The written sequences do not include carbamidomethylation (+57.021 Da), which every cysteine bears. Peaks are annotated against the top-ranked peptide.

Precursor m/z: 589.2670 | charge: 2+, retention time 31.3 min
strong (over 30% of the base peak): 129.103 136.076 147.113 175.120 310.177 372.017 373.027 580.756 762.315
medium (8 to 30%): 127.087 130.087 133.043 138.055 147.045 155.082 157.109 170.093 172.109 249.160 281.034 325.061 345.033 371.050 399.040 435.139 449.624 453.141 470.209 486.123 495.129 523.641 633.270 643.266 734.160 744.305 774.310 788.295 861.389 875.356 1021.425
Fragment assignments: [(133.04, "imm. C(cam)"), (136.08, "imm. Y"), (157.11, "y1-H2O"), (175.12, "y1"), (580.76, "p-NH3 2+"), (643.27, "b4"), (774.31, "b5"), (861.39, "y6"), (875.36, "b6"), (1021.43, "y7")]
Leading candidate: RCYYMTQR
Match confidence: 99%
Elemental formula: C49H76N16O14S2; Matched intensity: 31%; Protein match: Beta-ureidopropionase (100329149, D2Y5R5); Residues whose order the peaks leave open: none

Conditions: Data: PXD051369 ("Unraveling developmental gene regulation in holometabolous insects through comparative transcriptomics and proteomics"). The specimen is from Bombyx mori. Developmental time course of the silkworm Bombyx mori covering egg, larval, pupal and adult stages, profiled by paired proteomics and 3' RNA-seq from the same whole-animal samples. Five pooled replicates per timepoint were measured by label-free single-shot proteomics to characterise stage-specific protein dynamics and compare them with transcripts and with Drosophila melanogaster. Sample details: material: whole animal; time: pupa, day 3 post-pupation; stage: pupa. Proteins were subjected to digestion with trypsin. The peptide ions were fragmented by HCD; the mass spectrometer was Orbitrap Exploris 480.